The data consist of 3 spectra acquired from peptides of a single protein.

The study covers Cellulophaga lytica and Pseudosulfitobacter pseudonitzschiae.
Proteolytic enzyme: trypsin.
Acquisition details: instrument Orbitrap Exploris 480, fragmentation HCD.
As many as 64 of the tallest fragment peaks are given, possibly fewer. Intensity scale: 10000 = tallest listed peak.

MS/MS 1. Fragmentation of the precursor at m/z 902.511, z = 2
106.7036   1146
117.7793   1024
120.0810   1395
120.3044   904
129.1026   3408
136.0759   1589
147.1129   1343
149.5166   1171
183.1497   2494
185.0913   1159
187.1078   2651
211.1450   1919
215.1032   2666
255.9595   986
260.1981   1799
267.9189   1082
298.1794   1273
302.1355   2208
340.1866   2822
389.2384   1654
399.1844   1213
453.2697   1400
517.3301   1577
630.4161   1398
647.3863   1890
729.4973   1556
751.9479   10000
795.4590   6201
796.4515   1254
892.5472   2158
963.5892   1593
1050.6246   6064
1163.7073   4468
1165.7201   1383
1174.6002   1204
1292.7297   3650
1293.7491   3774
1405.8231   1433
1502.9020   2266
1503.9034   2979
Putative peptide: DVSPIELSAYVLKELK - 99%
Identified fragments: 129.1026 y1-H2O, 136.0759 imm. Y, 147.1129 y1, 183.1497 internal PI-CO, 185.0913 internal SP, 187.1078 a2, 211.1450 internal PI, 215.1032 b2, 260.1981 y2, 302.1355 b3, 340.1866 internal PIE, 389.2384 y3, 399.1844 b4, 453.2697 internal PIEL, 517.3301 y4, 630.4161 y5, 729.4973 y6, 751.9479 y13 2+, 795.4590 y14 2+, 892.5472 y7, 963.5892 y8, 1050.6246 y9, 1163.7073 y10, 1174.6002 b11, 1292.7297 y11, 1405.8231 y12, 1502.9020 y13, 1503.9034 y13 isotope

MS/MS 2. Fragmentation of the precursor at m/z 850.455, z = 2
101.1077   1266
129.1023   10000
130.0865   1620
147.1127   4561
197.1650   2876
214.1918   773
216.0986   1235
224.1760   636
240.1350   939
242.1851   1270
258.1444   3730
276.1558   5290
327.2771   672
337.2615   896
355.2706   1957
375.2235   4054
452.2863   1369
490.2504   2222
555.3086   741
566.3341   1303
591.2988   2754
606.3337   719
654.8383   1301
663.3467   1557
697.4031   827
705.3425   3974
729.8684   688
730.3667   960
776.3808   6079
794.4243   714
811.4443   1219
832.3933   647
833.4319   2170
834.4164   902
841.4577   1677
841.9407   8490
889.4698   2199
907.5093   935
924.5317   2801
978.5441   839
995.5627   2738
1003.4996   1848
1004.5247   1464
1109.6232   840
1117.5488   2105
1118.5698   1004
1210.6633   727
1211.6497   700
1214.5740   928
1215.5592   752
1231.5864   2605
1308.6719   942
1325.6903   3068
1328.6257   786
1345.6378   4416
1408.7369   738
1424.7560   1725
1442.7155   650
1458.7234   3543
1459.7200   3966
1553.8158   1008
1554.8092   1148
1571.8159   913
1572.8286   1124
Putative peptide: KILNNNNLANTDVEK - 99%
Identified fragments: 101.1077 a1, 129.1023 y1-H2O, 130.0865 y1-NH3, 147.1127 y1, 214.1918 a2, 216.0986 internal NT, 224.1760 b2-H2O, 242.1851 b2, 258.1444 y2-H2O, 276.1558 y2, 327.2771 a3, 337.2615 b3-H2O, 355.2706 b3, 375.2235 y3, 452.2863 b4-NH3, 490.2504 y4, 555.3086 b10 2+, 566.3341 b5-NH3, 591.2988 y5, 654.8383 b12-NH3 2+, 663.3467 b12 2+, 697.4031 b6, 705.3425 y6, 729.8684 y13 2+, 730.3667 y13 2+ isotope, 776.3808 y7, 794.4243 b7-NH3, 811.4443 b7, 841.4577 parent-H2O 2+, 841.9407 parent-NH3 2+, 889.4698 y8, 907.5093 b8-NH3, 924.5317 b8, 978.5441 b9-NH3, 995.5627 b9, 1003.4996 y9, 1109.6232 b10, 1117.5488 y10, 1210.6633 b11, 1214.5740 y11-NH3, 1231.5864 y11, 1308.6719 b12-NH3, 1325.6903 b12, 1328.6257 y12-NH3, 1345.6378 y12, 1424.7560 b13, 1458.7234 y13, 1459.7200 y13 isotope, 1553.8158 b14, 1554.8092 b14 isotope, 1571.8159 y14, 1572.8286 y14 isotope

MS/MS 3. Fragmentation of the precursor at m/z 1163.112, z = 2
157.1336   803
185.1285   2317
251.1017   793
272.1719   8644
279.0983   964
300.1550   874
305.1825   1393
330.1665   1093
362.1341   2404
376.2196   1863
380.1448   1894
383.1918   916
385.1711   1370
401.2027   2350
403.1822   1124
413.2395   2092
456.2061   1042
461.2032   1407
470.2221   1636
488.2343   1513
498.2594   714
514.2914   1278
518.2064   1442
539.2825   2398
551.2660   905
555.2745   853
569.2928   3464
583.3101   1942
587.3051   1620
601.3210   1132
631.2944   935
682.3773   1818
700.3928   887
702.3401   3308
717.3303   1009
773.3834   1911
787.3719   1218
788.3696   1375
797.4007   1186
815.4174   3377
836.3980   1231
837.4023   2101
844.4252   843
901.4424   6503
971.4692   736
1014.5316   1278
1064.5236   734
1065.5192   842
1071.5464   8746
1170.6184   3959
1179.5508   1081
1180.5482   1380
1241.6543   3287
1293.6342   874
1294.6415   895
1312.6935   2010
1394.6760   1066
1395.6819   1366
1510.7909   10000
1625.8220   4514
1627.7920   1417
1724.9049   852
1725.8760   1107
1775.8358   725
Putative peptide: IAIDTSVDPTAAVGIGAAYYAGTK - 90%
Identified fragments: 157.1336 a2, 185.1285 b2, 300.1550 internal AID, 305.1825 y3, 330.1665 internal IDT, 376.2196 y4, 385.1711 internal DPTA, 401.2027 internal AIDT, 403.1822 internal DTSV, 413.2395 b4, 514.2914 b5, 539.2825 y5, 583.3101 b6-H2O, 601.3210 b6, 682.3773 b7-H2O, 700.3928 b7, 702.3401 y6, 773.3834 y7, 797.4007 b8-H2O, 815.4174 b8, 844.4252 y8, 901.4424 y9, 1014.5316 y10, 1071.5464 y11, 1170.6184 y12, 1241.6543 y13, 1312.6935 y14, 1510.7909 y16, 1625.8220 y17

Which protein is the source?
Heat shock protein 70 (Celly_2124, F0REX0, Cellulophaga lytica).

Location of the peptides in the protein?
DVSPIELSAYVLKELK (88-103), KILNNNNLANTDVEK (304-318), IAIDTSVDPTAAVGIGAAYYAGTK (341-364).

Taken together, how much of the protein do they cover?
7% of the sequence (55 out of 831 residues).